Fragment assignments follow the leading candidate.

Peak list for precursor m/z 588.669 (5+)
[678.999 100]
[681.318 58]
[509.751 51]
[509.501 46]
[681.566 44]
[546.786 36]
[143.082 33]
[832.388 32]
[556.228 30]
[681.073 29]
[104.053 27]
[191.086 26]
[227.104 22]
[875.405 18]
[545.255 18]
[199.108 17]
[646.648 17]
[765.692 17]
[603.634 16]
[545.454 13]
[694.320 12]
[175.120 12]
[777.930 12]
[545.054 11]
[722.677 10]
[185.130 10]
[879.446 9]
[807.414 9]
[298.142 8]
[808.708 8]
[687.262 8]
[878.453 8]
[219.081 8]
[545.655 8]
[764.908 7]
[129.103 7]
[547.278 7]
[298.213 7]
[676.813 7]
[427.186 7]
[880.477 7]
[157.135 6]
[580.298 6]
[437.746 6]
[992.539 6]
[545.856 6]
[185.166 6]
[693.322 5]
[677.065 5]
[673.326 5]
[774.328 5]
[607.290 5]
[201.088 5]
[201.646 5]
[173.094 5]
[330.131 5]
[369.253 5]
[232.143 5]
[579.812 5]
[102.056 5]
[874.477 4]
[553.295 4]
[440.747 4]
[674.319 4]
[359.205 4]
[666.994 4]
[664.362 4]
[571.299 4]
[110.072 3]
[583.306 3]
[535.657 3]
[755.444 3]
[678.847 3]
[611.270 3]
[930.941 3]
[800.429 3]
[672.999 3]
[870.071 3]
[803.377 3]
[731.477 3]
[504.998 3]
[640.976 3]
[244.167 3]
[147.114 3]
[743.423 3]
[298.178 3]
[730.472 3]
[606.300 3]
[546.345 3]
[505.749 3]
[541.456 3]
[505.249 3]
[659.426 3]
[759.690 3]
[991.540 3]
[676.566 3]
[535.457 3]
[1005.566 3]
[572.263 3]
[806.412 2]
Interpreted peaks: y_1 at 175.120, y_3(2+) at 201.646, y_9(2+) at 553.295, y_15(3+) at 603.634, y_16(3+) at 646.648, y_17(3+) at 678.999, y_18(3+) at 722.677, y_19(3+) at 765.692, y_20(3+) at 808.708, y_21(3+) at 832.388, y_22(3+) at 875.405, y_23(5+) at 545.054, b_2 at 219.081, a_2 at 191.086, PEA internal at 298.142, EAE internal at 330.131, PEAE internal at 427.186, PEAEE internal at 556.228, imm(E) at 102.056, imm(M) at 104.053, y_23(5+) M+1 at 545.255, y_23(5+) M+2 at 545.454, y_23(5+) M+3 at 545.655
Ranking: {"SMPEAEEMPEAERMSEAERMSEVKR": "almost certain, 99%"}
Mods: none; Calculated mass: 2938.2929 Da; Intensity explained: 38%; Bond coverage: 12 of 24; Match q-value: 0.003; Observed mass: 2938.309 Da; Order taken from the database: S1-M2, A11-E16, A17-E22, V23-K24

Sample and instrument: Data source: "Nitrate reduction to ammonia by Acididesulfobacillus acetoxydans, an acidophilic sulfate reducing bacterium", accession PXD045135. Organism(s): Acididesulfobacillus acetoxydans. Sample conditions: strain: DSM 29876; material: cells; medium: anoxic basal medium with glycerol and yeast extract; time: mid-exponential phase; treatment: nitrate as electron acceptor (20 mM nitrate). Enzyme used for proteolysis: trypsin. Measured on Orbitrap Exploris 480 (HCD).